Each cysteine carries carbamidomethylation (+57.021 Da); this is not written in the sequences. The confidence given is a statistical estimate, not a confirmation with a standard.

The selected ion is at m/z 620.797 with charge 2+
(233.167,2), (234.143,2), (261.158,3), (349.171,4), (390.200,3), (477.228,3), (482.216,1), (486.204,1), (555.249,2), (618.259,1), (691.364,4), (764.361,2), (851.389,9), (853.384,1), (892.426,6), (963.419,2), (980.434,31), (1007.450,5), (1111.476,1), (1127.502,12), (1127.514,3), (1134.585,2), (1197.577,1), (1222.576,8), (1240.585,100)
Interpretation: LFECK(hib)QDSK [fairly high]
Elemental formula: C53H85N13O19S; Theoretical neutral mass: 1239.5805 Da; Protein match: Glutathione reductase, mitochondrial (Gsr, P47791); Organism: Mus musculus; Measured neutral mass: 1239.579 Da
Peak assignments:
(233.167,2) "a2", (234.143,2) "y2", (261.158,3) "b2", (349.171,4) "y3", (390.200,3) "b3", (477.228,3) "y4", (482.216,1) "unassigned", (486.204,1) "unassigned", (555.249,2) "y8-H2O++", (618.259,1) "unassigned", (691.364,4) "y5", (764.361,2) "b5", (851.389,9) "y6", (853.384,1) "unassigned", (892.426,6) "b6", (963.419,2) "y7-NH3", (980.434,31) "y7", (1007.450,5) "b7", (1111.476,1) "unassigned", (1127.502,12) "y8", (1127.514,3) "unassigned", (1134.585,2) "unassigned", (1197.577,1) "unassigned", (1222.576,8) "unassigned", (1240.585,100) "p"

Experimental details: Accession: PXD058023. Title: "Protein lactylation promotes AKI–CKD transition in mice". Derived from Mus musculus. Recorded for this sample: material: kidney. For digestion, trypsin was used. Instrument = timsTOF Pro. Fragment peaks have been charge-reduced to 1+ wherever their charge could be determined.